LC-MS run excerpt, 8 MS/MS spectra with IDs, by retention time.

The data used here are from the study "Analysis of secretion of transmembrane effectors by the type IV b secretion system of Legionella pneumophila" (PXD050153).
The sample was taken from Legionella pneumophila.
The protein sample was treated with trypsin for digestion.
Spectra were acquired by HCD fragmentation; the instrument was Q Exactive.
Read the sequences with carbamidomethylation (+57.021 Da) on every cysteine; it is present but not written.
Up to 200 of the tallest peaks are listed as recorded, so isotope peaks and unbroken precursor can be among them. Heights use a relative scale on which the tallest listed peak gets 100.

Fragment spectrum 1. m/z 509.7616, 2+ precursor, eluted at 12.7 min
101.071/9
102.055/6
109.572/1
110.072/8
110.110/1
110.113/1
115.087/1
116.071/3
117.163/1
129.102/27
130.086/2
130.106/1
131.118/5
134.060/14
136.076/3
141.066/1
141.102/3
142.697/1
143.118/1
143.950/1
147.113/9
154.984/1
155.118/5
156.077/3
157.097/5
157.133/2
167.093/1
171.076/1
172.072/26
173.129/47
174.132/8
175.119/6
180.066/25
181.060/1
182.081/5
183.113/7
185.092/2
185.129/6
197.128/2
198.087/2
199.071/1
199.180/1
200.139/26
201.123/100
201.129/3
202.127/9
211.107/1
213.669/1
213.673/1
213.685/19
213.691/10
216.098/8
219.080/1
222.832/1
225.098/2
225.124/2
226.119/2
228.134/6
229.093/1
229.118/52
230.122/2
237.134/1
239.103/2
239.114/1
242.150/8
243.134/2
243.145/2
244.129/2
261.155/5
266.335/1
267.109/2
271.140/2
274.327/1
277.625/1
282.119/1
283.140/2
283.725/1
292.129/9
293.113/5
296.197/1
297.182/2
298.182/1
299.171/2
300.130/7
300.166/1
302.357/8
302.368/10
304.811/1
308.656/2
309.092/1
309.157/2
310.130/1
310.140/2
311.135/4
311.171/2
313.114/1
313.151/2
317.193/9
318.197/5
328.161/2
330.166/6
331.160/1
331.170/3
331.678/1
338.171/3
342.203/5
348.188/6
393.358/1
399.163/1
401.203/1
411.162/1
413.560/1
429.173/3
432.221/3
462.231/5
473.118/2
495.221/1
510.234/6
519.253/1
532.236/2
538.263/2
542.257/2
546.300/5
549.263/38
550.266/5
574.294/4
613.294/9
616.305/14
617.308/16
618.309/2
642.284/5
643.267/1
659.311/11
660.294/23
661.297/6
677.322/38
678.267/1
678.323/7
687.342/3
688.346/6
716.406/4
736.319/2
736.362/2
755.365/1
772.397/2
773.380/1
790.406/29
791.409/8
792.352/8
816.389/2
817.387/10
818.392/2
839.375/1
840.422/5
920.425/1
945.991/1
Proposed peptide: DLIQSNSNK
How sure: very strong, 99%
Error: -0.4 ppm
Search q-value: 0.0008
Annotated peaks:
147.11 y1
261.16 y2
348.19 y3
462.23 y4
549.26 y5
677.32 y6
790.41 y7
229.12 b2
342.20 b3
129.10 y1-H2O
130.09 y1-NH3
243.15 y2-H2O
244.13 y2-NH3
331.16 y3-NH3
532.24 y5-NH3
659.31 y6-H2O
660.29 y6-NH3
772.40 y7-H2O
773.38 y7-NH3
211.11 b2-H2O
201.12 a2
101.07 imm. Q
130.11 y1-H2O M+1
202.13 a2 M+1
230.12 b2 M+1
550.27 y5 M+1
661.30 y6-NH3 M+1
678.32 y6 M+1
791.41 y7 M+1

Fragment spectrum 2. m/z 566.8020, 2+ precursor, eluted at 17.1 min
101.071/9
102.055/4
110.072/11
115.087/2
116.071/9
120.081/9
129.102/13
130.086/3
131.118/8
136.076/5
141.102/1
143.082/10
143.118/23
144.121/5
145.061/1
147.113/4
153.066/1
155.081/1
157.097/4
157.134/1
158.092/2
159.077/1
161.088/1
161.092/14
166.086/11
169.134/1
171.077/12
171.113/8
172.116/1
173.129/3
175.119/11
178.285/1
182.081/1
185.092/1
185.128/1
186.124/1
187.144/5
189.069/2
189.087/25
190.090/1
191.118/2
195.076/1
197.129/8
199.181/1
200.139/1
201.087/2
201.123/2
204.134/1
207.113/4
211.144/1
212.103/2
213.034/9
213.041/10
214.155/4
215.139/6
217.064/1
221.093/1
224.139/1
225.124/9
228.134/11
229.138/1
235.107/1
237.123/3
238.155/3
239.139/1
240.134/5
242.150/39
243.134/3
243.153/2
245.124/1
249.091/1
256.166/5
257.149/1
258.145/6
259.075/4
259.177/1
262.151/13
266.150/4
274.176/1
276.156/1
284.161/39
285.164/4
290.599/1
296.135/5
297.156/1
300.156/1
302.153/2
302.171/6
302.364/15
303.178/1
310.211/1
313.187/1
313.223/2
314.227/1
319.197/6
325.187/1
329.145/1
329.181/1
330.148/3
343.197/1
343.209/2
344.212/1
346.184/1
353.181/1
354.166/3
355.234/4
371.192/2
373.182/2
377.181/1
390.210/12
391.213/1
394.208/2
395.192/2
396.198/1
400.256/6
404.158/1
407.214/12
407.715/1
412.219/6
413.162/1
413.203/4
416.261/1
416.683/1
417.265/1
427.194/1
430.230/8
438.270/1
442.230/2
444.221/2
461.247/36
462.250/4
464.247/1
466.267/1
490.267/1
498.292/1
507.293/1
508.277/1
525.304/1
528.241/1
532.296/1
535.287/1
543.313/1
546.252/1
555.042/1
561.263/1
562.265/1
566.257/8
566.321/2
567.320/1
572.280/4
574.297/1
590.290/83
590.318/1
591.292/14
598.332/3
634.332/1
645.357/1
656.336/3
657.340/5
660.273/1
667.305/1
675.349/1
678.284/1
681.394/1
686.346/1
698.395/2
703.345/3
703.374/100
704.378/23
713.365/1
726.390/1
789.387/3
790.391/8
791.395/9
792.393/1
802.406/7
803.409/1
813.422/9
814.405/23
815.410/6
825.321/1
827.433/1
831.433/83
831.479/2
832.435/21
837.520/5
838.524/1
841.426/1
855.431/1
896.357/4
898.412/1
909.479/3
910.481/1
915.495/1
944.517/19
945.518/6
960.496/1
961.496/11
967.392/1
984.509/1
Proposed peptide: STIQLEAQSR
How sure: very strong, 99%
Error: +0.9 ppm
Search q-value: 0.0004
Protein match: Large ribosomal subunit protein bL25 (rplY, Q5ZS67)
Species: Legionella pneumophila
Annotated peaks:
175.12 y1
262.15 y2
390.21 y3
461.25 y4
590.29 y5
703.37 y6
831.43 y7
944.52 y8
189.09 b2
302.17 b3
430.23 b4
543.31 b5
158.09 y1-NH3
245.12 y2-NH3
373.18 y3-NH3
444.22 y4-NH3
572.28 y5-H2O
686.35 y6-NH3
813.42 y7-H2O
814.41 y7-NH3
407.21 y7-H2O++
464.25 y8-NH3++
171.08 b2-H2O
284.16 b3-H2O
412.22 b4-H2O
413.20 b4-NH3
525.30 b5-H2O
161.09 a2
274.18 a3
187.14 int TI-CO
197.13 int TI-H2O
201.09 int EA
214.16 int IQ-CO
215.14 int TI
225.12 int LE-H2O
242.15 int IQ
243.13 int LE
325.19 int TIQ-H2O
329.15 int EAQ
343.20 int TIQ
353.18 int QLE-H2O
355.23 int IQL
371.19 int QLE
442.23 int QLEA
101.07 imm. Q
102.06 imm. E
190.09 b2 M+1
243.15 int IQ M+1
285.16 b3-H2O M+1
391.21 y3 M+1
407.72 y7-H2O++ M+1
462.25 y4 M+1
591.29 y5 M+1
704.38 y6 M+1
815.41 y7-NH3 M+1
832.44 y7 M+1
945.52 y8 M+1

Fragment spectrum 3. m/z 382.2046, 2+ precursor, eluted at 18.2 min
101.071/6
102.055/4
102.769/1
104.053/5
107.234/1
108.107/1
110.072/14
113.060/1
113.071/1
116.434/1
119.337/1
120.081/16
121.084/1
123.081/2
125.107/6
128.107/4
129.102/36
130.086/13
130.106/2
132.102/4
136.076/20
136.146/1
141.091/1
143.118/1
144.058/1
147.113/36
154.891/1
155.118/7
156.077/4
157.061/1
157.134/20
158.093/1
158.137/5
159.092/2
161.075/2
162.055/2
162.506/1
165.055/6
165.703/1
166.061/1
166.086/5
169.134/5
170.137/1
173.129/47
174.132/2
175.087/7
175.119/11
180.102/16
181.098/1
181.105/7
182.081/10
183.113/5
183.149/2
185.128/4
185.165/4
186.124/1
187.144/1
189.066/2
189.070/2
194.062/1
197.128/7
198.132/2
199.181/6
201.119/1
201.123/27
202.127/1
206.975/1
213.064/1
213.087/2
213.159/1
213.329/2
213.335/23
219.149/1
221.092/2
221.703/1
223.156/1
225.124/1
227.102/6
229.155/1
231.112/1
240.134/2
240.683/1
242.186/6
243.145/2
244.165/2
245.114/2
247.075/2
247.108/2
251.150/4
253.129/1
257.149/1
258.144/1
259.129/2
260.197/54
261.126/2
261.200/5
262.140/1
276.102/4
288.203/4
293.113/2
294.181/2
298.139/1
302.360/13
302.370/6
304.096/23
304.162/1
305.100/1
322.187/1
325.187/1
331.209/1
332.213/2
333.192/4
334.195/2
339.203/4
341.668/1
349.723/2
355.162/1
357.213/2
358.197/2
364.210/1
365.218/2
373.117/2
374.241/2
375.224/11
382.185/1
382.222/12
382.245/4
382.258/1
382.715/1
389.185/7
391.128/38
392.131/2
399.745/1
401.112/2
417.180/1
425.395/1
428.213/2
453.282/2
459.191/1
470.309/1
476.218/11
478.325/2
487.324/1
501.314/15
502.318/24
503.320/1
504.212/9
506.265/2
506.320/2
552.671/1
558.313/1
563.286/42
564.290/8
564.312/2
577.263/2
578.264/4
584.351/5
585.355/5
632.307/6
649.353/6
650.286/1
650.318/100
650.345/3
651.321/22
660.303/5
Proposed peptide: LSGMDIK
How sure: very strong, 99%
Error: +0.1 ppm
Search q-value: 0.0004
Annotated peaks:
147.11 y1
260.20 y2
375.22 y3
506.27 y4
563.29 y5
650.32 y6
201.12 b2
258.14 b3
389.19 b4
504.21 b5
129.10 y1-H2O
130.09 y1-NH3
242.19 y2-H2O
357.21 y3-H2O
358.20 y3-NH3
632.31 y6-H2O
183.11 b2-H2O
240.13 b3-H2O
173.13 a2
476.22 a5
161.08 int GM-CO
189.07 int GM
247.08 int MD
276.10 int SGM
304.10 int GMD
391.13 int SGMD
417.18 int GMDI
104.05 imm. M
130.11 y1-H2O M+1
174.13 a2 M+1
202.13 b2 M+1
261.20 y2 M+1
305.10 int GMD M+1
392.13 int SGMD M+1
564.29 y5 M+1
651.32 y6 M+1

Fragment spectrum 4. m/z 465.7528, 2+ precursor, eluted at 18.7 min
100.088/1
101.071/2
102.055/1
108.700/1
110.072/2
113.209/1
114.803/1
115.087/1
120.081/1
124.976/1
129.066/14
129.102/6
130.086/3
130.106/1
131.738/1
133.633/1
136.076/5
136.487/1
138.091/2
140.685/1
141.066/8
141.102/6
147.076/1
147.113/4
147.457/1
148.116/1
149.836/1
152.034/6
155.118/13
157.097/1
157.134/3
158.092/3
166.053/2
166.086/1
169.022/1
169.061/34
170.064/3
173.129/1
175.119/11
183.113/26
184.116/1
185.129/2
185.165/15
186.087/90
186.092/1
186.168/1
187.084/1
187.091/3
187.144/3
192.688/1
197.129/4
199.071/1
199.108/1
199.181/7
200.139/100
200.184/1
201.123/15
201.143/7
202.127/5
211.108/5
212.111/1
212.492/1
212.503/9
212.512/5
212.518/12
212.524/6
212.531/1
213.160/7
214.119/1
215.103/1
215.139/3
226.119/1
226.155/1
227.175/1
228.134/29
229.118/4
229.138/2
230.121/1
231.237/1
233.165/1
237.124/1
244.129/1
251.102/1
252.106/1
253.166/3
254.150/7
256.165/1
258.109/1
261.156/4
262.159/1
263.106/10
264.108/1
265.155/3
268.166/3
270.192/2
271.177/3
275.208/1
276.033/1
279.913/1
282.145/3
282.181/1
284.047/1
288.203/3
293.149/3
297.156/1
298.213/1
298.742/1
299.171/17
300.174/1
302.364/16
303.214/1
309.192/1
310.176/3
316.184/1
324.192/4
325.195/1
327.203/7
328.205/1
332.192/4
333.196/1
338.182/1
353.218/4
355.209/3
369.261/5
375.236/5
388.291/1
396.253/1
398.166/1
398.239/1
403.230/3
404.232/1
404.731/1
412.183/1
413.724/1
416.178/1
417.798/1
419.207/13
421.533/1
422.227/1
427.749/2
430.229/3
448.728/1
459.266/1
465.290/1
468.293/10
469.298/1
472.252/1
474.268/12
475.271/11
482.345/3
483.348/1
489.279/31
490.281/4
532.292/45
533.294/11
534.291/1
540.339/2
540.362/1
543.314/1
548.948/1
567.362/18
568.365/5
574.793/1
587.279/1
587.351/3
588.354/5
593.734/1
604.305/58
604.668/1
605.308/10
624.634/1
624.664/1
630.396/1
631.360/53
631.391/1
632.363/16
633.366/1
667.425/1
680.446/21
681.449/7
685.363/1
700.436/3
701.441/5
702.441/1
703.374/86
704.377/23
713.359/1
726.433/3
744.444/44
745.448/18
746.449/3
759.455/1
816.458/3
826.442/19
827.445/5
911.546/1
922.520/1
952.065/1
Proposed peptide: NLVDNSIR
How sure: very strong, 99%
Error: -2.1 ppm
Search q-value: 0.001
Annotated peaks:
175.12 y1
288.20 y2
375.24 y3
489.28 y4
604.31 y5
703.37 y6
816.46 y7
228.13 b2
327.20 b3
158.09 y1-NH3
270.19 y2-H2O
271.18 y2-NH3
472.25 y4-NH3
587.28 y5-NH3
685.36 y6-H2O
211.11 b2-NH3
309.19 b3-H2O
310.18 b3-NH3
200.14 a2
416.18 int VDNS
201.14 a2 M+1
212.11 b2-NH3 M+1
229.14 b2 M+1
328.21 b3 M+1
490.28 y4 M+1
605.31 y5 M+1
704.38 y6 M+1

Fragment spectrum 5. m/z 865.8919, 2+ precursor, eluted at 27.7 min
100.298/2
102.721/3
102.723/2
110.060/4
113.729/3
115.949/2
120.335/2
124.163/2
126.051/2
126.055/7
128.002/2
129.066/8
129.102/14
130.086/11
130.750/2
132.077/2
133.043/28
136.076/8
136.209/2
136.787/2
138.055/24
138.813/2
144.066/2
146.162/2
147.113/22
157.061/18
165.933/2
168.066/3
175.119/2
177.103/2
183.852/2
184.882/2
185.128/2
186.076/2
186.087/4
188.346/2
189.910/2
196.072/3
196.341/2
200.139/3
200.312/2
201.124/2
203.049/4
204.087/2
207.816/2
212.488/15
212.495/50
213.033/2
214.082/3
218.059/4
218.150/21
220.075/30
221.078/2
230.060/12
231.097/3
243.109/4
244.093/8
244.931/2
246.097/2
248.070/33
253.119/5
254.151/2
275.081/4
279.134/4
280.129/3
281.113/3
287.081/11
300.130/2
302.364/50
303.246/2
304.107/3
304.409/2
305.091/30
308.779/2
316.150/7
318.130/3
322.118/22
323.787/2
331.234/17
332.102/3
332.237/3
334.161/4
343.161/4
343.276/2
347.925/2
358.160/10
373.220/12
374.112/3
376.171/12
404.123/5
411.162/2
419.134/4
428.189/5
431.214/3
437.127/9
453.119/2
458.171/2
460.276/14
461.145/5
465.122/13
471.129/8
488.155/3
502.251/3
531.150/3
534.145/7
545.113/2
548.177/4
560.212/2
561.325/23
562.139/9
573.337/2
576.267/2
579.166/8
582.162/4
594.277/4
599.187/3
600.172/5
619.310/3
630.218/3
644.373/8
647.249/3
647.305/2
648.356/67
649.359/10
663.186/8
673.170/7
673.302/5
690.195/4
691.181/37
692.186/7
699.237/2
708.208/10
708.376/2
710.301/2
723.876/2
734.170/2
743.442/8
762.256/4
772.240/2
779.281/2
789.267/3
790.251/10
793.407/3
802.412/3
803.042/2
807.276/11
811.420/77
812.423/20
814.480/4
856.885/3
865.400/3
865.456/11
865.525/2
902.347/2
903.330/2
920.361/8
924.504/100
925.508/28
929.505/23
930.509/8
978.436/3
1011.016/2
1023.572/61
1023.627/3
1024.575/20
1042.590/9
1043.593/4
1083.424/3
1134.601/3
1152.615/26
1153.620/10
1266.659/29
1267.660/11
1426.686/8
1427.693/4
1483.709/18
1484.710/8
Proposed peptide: CSGCNEVLYSTELAK
How sure: very strong, 99%
Error: +2.4 ppm
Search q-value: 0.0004
Protein match: Acetyl-coenzyme A carboxylase carboxyl transferase subunit beta (accD, A0A129BID4)
Species: Legionella pneumophila
Annotated peaks:
147.11 y1
218.15 y2
331.23 y3
460.28 y4
561.33 y5
648.36 y6
811.42 y7
924.50 y8
1023.57 y9
1152.62 y10
1266.66 y11
1426.69 y12
1483.71 y13
248.07 b2
305.09 b3
465.12 b4
579.17 b5
708.21 b6
807.28 b7
920.36 b8
1083.42 b9
129.10 y1-H2O
130.09 y1-NH3
200.14 y2-H2O
201.12 y2-NH3
793.41 y7-H2O
1134.60 y10-H2O
230.06 b2-H2O
287.08 b3-H2O
562.14 b5-NH3
690.20 b6-H2O
691.18 b6-NH3
789.27 b7-H2O
790.25 b7-NH3
902.35 b8-H2O
903.33 b8-NH3
133.04 a1
220.08 a2
437.13 a4
779.28 a7
856.89 precursor-H2O++
185.13 int LA
218.06 int GC
231.10 int TE
244.09 int NE
275.08 int CN
318.13 int STE
332.10 int GCN
343.16 int NEV
404.12 int CNE
419.13 int SGCN
431.21 int STEL
461.15 int GCNE
136.08 imm. Y
221.08 a2 M+1
332.24 y3 M+1
649.36 y6 M+1
692.19 b6-NH3 M+1
812.42 y7 M+1
925.51 y8 M+1
1024.58 y9 M+1
1153.62 y10 M+1
1267.66 y11 M+1
1427.69 y12 M+1
1484.71 y13 M+1

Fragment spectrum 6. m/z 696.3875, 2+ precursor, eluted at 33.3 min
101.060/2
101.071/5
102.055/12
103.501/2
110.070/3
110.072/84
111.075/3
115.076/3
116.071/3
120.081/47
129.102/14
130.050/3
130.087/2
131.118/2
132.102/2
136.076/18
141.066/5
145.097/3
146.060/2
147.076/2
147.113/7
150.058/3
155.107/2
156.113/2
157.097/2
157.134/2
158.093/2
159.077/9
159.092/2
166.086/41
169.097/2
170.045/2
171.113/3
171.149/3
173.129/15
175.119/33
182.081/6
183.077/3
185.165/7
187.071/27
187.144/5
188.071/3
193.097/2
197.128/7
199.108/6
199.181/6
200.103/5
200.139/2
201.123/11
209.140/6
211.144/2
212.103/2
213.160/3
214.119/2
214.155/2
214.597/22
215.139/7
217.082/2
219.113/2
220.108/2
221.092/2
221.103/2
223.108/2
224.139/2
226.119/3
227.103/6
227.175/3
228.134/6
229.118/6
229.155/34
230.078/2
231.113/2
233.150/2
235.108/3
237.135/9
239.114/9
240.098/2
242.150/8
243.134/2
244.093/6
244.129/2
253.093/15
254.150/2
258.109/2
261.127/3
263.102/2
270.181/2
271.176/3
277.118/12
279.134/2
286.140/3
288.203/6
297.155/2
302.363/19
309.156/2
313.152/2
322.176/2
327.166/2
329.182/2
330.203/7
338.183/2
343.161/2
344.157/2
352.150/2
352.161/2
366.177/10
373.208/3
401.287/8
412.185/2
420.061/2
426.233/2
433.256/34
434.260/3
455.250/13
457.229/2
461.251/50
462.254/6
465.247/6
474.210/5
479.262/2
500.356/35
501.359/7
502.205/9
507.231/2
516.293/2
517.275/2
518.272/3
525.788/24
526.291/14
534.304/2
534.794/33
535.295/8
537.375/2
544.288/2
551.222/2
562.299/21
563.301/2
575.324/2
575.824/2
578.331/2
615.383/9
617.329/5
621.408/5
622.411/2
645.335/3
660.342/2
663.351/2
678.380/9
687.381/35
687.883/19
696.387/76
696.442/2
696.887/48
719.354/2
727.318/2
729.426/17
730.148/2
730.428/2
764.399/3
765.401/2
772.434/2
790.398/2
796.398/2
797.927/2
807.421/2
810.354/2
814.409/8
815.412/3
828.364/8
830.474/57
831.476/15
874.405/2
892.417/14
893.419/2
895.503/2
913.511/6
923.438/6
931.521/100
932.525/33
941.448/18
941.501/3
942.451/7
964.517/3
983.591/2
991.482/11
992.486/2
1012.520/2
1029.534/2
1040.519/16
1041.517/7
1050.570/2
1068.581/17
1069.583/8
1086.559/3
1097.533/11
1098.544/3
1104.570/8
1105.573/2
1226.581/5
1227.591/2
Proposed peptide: (pyro)-QLVHTTNDVLLR
How sure: very strong, 99%
Error: +2.6 ppm
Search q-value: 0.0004
Annotated peaks:
175.12 y1
288.20 y2
401.29 y3
500.36 y4
615.38 y5
729.43 y6
830.47 y7
931.52 y8
1068.58 y9
534.79 y9++
461.25 b4
562.30 b5
663.35 b6
892.42 b8
991.48 b9
1104.57 b10
158.09 y1-NH3
271.18 y2-NH3
913.51 y8-H2O
1050.57 y9-H2O
525.79 y9-H2O++
575.32 y10-H2O++
544.29 b5-H2O
645.34 b6-H2O
874.41 b8-H2O
1086.56 b10-H2O
197.13 a2
433.26 a4
534.30 a5
687.38 precursor-H2O++
696.39 precursor++
185.17 int LV-CO
199.18 int LL-CO
209.14 int VH-CO
213.16 int LV
221.10 int HT-H2O
227.18 int LL
230.08 int ND
237.14 int VH
239.11 int HT
338.18 int VHT
101.07 imm. Q
110.07 imm. H
111.08 imm. H M+1
434.26 a4 M+1
462.25 b4 M+1
501.36 y4 M+1
526.29 y9-H2O++ M+1
535.30 y9++ M+1
563.30 b5 M+1
575.82 y10-H2O++ M+1
687.88 precursor-H2O++ M+1
696.89 precursor++ M+1
730.43 y6 M+1
831.48 y7 M+1
893.42 b8 M+1
932.53 y8 M+1
992.49 b9 M+1
1069.58 y9 M+1
1105.57 b10 M+1

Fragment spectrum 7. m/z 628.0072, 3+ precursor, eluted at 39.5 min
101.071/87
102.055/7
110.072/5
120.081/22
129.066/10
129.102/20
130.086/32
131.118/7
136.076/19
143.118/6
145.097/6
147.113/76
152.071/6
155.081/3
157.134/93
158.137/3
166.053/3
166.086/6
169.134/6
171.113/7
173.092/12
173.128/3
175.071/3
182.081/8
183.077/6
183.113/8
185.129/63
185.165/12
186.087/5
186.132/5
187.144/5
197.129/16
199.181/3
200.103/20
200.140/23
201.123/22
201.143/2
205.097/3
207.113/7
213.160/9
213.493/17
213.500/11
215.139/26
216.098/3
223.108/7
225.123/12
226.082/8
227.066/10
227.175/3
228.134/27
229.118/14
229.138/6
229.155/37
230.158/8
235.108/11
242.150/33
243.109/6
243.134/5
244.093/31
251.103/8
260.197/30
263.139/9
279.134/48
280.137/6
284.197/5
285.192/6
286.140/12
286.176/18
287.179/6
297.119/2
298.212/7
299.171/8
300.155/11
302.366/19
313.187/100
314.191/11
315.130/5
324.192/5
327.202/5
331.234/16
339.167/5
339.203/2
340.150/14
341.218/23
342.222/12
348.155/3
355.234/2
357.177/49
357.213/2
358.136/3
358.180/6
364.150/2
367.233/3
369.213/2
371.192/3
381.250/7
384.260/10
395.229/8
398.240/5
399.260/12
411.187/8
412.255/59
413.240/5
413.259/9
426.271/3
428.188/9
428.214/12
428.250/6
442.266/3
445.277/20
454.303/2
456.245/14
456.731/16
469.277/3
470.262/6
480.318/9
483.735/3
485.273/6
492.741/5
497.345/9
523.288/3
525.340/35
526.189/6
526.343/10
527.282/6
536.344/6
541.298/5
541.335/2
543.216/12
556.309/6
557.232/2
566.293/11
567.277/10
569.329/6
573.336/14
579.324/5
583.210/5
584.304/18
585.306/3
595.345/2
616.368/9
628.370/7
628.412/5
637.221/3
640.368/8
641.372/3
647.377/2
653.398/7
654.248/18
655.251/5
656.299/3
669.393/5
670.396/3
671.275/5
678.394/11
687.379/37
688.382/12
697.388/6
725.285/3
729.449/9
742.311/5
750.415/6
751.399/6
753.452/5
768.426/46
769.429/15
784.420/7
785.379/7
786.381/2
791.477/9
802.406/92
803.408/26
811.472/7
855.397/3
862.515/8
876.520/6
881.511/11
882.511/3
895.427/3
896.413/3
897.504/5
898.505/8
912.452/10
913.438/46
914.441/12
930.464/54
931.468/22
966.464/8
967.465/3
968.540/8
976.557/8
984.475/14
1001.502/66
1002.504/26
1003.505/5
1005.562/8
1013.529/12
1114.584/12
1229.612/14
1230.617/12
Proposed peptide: ALQVLQDLAQDNQNAIK
How sure: very strong, 99%
Error: +2.2 ppm
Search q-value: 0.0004
Annotated peaks:
147.11 y1
260.20 y2
331.23 y3
445.28 y4
573.34 y5
687.38 y6
802.41 y7
930.46 y8
1001.50 y9
1114.58 y10
1229.61 y11
185.13 b2
313.19 b3
412.26 b4
525.34 b5
653.40 b6
768.43 b7
881.51 b8
129.10 y1-H2O
130.09 y1-NH3
428.25 y4-NH3
556.31 y5-NH3
785.38 y7-NH3
912.45 y8-H2O
913.44 y8-NH3
456.73 y8-H2O++
984.48 y9-NH3
492.74 y9-NH3++
395.23 b4-NH3
750.42 b7-H2O
751.40 b7-NH3
157.13 a2
285.19 a3
384.26 a4
497.35 a5
185.17 int VL-CO
186.09 int NA
200.10 int AQ
200.14 int QV-CO
201.12 int DL-CO
213.16 int VL
216.10 int QD-CO
228.13 int QV
229.12 int DL
242.15 int LQ
243.11 int NQ
244.09 int QD
299.17 int NAI
300.16 int DLA
315.13 int AQD
341.22 int LQV
357.18 int LQD
358.14 int QDN
428.19 int NQNA
428.21 int QDLA
454.30 int LQVL
456.25 int VLQD
469.28 int QVLQ
470.26 int LQDL
101.07 imm. Q
158.14 a2 M+1
186.13 b2 M+1
201.14 int QV-CO M+1
229.14 int QV M+1
314.19 b3 M+1
342.22 int LQV M+1
358.18 int LQD M+1
413.26 b4 M+1
526.34 b5 M+1
688.38 y6 M+1
769.43 b7 M+1
786.38 y7-NH3 M+1
803.41 y7 M+1
882.51 b8 M+1
914.44 y8-NH3 M+1
931.47 y8 M+1
1002.50 y9 M+1
1003.51 y9 M+2
1230.62 y11 M+1

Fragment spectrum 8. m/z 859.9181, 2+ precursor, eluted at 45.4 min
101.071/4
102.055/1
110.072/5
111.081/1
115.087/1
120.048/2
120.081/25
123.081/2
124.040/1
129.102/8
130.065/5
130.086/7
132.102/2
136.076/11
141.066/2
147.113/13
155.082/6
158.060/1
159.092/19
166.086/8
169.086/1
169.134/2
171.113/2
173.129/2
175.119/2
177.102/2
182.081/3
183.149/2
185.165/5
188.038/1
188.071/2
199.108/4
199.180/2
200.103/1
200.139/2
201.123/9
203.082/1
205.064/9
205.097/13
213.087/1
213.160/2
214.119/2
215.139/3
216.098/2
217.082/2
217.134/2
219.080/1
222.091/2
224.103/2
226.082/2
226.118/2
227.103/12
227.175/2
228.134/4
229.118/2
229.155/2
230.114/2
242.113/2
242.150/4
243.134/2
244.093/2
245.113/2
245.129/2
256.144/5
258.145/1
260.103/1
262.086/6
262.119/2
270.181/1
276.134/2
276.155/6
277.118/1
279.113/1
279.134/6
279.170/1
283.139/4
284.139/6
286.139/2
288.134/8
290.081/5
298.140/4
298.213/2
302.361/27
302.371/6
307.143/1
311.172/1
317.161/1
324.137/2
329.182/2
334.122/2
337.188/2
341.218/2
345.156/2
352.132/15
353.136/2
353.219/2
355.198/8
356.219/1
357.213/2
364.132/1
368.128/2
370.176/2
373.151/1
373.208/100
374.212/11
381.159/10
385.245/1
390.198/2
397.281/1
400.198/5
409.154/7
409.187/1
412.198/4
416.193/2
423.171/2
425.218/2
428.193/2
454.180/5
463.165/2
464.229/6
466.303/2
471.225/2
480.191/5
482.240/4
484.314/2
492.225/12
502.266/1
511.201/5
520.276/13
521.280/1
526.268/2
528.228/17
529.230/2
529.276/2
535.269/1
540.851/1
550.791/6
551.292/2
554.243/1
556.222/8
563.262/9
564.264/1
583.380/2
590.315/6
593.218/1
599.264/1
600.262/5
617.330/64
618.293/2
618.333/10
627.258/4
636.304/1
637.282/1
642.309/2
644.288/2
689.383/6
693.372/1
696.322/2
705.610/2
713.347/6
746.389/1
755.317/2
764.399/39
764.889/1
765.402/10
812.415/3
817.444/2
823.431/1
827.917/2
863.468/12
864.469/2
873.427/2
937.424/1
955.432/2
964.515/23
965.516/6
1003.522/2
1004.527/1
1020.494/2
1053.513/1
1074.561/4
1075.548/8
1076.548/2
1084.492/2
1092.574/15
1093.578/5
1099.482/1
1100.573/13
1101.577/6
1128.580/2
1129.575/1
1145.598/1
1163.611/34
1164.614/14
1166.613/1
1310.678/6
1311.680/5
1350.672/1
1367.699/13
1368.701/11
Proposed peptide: FGM(ox)GFAQTVFPFPEK
How sure: very strong, 99%
Error: +2.5 ppm
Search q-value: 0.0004
Annotated peaks:
147.11 y1
276.16 y2
373.21 y3
520.28 y4
617.33 y5
764.40 y6
863.47 y7
964.52 y8
1092.57 y9
1163.61 y10
1310.68 y11
1367.70 y12
205.10 b2
352.13 b3
409.15 b4
556.22 b5
627.26 b6
755.32 b7
955.43 b9
129.10 y1-H2O
130.09 y1-NH3
258.15 y2-H2O
355.20 y3-H2O
502.27 y4-H2O
746.39 y6-H2O
1074.56 y9-H2O
1075.55 y9-NH3
1145.60 y10-H2O
1350.67 y12-NH3
288.13 b3-CH4SO
334.12 b3-H2O
345.16 b4-CH4SO
492.23 b5-CH4SO
563.26 b6-CH4SO
937.42 b9-H2O
1084.49 b10-H2O
177.10 a2
324.14 a3
381.16 a4
528.23 a5
599.26 a6
827.92 precursor-CH4SO++
173.13 int TV-CO
199.11 int PE-CO
200.10 int AQ
201.12 int TV
205.06 int GM(ox)
217.13 int FP-CO
227.10 int PE
230.11 int QT
245.13 int FP
262.09 int GM(ox)G
276.13 int GFA
311.17 int QTV-H2O
329.18 int QTV
423.17 int M(ox)GFA
471.23 int PFPE
101.07 imm. Q
102.06 imm. E
120.08 imm. F
353.14 b3 M+1
374.21 y3 M+1
521.28 y4 M+1
529.23 a5 M+1
564.26 b6-CH4SO M+1
618.33 y5 M+1
765.40 y6 M+1
864.47 y7 M+1
965.52 y8 M+1
1076.55 y9-NH3 M+1
1093.58 y9 M+1
1164.61 y10 M+1
1311.68 y11 M+1
1368.70 y12 M+1